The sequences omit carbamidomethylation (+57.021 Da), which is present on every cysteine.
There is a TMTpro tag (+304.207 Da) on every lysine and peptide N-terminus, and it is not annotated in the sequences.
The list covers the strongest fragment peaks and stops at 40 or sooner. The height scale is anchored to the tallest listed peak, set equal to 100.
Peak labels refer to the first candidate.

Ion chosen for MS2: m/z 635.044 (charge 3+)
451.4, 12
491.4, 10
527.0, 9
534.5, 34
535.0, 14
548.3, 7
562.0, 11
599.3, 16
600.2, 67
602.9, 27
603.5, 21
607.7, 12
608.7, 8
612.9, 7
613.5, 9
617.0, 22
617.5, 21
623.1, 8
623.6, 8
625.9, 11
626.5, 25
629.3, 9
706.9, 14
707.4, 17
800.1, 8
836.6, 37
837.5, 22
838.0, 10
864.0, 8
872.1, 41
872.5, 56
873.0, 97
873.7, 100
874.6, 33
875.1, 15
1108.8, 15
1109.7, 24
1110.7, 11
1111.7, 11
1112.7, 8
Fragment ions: 451.4 y1 +K, 836.6 y5, 707.4 y8^2 +GSK, 491.4 b1 +W, 548.3 b2 +G, 534.5 b4^2 +SK, 626.5 b6^2 +PS, 617.5 b6-H2O^2 or b3-H2O, 629.3 precursor-H2O^3, 837.5 y5 isotope
Ranking:
1) WGSKPSNSK	95%
Modifications: only the fixed ones | Chemical formula: C67[13C]21H142N16[15N]6O23 | Calculated mass: 1902.1145 Da | Share of listed intensity explained: 22% | Source protein: Centrosomal protein of 55 kDa (CEP55, Q53EZ4) | Position in protein: 14-22 | Protein's organism: Homo sapiens | Measured neutral mass: 1902.110 Da | Order not fixed by the main ion series: S3-K4, P5-S6, N7-S8

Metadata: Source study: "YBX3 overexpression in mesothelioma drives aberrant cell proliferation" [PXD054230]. Sample: Homo sapiens. Sample details: material: cultured cells; extract: OOPS interface (RNA-bound proteins); mixed conditions: mesothelioma patient-derived cell lines 7T, 8T, 13T and healthy primary control cells. enzyme=trypsin. Tandem mass spectra were obtained on Orbitrap Fusion Lumos by means of CID fragmentation. Low-resolution MS/MS; allow 0.5 m/z on fragment masses.